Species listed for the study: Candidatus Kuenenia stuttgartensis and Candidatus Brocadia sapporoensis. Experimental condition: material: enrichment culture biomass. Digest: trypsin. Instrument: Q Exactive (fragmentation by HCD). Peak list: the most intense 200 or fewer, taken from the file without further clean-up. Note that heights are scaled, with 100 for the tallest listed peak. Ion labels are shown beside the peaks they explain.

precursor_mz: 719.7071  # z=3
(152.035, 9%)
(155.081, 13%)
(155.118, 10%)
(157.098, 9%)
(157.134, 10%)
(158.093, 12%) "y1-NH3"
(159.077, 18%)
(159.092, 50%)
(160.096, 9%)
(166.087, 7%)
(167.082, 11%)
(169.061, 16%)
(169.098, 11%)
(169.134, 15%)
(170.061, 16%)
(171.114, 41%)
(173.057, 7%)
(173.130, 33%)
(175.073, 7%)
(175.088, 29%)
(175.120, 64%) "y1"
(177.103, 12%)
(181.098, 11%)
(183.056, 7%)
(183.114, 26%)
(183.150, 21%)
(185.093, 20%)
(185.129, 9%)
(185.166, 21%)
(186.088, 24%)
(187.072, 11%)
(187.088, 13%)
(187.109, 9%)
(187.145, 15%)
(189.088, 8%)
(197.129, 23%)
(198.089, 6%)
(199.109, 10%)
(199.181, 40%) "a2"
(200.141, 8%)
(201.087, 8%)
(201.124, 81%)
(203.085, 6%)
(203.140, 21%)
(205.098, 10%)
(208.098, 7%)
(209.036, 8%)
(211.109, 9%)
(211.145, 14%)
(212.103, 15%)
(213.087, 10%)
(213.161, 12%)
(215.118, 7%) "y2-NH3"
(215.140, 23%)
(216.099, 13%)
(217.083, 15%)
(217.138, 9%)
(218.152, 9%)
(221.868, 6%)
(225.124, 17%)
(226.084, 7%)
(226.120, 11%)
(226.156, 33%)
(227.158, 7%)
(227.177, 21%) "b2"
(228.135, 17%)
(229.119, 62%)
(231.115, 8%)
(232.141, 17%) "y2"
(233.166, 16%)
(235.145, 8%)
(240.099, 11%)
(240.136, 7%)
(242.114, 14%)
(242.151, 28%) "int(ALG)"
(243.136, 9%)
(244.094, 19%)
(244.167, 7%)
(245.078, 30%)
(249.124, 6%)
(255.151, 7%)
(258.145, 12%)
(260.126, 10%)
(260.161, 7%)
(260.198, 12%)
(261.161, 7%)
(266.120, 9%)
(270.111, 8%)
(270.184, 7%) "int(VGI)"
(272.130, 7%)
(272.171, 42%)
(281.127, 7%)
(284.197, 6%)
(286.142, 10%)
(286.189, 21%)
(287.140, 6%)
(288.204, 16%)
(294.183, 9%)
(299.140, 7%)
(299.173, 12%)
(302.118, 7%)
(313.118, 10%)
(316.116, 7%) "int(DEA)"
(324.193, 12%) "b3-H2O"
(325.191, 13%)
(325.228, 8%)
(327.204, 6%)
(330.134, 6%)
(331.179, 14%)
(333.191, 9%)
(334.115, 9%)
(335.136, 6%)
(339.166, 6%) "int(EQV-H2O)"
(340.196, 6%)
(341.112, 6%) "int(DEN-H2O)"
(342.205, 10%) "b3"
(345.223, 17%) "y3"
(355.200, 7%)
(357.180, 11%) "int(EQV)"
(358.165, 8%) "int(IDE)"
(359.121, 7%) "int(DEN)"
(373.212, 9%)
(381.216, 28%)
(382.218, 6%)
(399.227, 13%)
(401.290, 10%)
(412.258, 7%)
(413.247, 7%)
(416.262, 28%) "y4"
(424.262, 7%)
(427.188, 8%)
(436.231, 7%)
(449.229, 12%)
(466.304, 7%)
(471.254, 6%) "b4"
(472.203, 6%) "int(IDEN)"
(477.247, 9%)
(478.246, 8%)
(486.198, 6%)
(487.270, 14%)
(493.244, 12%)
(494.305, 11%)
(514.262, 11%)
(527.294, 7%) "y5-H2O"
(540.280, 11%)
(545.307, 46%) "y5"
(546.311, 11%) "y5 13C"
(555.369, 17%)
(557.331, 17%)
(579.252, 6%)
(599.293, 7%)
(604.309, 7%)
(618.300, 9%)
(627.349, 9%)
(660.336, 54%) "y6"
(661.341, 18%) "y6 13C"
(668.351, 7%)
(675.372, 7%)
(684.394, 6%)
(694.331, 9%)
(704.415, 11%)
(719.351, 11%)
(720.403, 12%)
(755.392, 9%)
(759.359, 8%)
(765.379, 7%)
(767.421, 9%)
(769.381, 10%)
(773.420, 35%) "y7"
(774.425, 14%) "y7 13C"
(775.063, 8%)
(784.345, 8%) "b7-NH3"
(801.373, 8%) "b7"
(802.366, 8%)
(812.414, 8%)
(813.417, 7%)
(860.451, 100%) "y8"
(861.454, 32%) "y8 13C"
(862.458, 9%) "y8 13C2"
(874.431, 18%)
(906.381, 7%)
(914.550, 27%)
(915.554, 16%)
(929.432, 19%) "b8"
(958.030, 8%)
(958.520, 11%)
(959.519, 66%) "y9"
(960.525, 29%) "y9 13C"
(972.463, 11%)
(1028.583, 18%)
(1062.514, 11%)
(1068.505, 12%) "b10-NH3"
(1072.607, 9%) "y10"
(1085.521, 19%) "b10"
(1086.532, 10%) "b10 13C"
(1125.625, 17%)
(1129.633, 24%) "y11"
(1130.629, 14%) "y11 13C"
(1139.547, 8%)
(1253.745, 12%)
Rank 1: LIDENSEQVGIVSIDEALGR
Estimated confidence: very strong
Elemental formula: C91H153N25O35 | Precursor mass error: +1.6 ppm | Matched intensity: 30% | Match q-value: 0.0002 | Neutral mass: 2156.099 Da | Stretches of unproven order: N5-E7